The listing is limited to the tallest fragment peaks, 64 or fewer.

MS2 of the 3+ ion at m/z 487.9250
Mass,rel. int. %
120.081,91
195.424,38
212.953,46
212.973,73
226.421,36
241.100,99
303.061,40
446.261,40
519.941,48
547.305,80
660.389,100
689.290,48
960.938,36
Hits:
- DQGTC[Propionamide]LLLTEVAK, probability 90%
Mods: propionamide on C5 | Formula: C62H108N16O22S | Monoisotopic mass: 1460.7545 Da | Precursor error: -0.9 ppm | Cleavages seen: 4 of 12
Ions assigned:
y4: 446.261
y5: 547.305
y6: 660.389
b6: 689.290

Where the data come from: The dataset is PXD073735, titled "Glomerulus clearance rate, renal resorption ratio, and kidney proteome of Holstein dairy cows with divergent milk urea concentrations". The origin of the sample is Bos taurus. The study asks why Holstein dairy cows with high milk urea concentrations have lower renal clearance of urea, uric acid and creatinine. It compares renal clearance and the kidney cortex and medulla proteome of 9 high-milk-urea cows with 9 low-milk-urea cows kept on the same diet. Experimental condition: strain: German Holstein; material: kidney cortex and medulla; medium: total mixed ration, 15% crude protein. Protein digestion was performed with trypsin. Data were collected on Q Exactive HF.